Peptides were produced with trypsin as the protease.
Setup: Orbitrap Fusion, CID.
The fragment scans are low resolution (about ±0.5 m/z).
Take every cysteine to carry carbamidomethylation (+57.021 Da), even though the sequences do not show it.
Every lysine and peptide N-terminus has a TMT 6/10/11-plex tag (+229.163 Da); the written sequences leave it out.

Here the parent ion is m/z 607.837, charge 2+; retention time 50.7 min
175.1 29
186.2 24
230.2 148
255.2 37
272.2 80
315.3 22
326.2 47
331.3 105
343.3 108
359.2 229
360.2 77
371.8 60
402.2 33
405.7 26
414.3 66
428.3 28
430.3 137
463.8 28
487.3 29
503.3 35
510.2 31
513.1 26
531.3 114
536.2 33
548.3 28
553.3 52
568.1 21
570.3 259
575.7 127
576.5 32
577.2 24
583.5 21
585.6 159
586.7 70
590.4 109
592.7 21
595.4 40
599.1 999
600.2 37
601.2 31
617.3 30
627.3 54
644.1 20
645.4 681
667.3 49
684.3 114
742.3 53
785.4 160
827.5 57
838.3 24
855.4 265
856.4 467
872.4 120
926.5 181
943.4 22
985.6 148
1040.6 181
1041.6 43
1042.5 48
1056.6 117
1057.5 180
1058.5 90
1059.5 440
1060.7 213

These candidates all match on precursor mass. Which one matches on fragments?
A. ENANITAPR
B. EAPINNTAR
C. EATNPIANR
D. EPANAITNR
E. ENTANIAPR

Option C. Totals of matched b and y ions: 11 for A, 8 for B, 15 for C, 7 for D and 13 for E.

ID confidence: very strong
Identified fragments:
y1: 175.1
y3: 360.2
y5: 570.3
y6: 684.3
y7: 785.4
y8: 856.4
b1: 359.2
b2: 430.3
b3: 531.3
b4: 645.4
b5: 742.3
b6: 855.4
b7: 926.5
b8: 1040.6
y5-NH3: 553.3
y6-NH3: 667.3
b4-H2O: 627.3
a1: 331.3
a2: 402.2
a3: 503.3
a4: 617.3
a6: 827.5
p-H2O++: 599.1
b8 isotope: 1041.6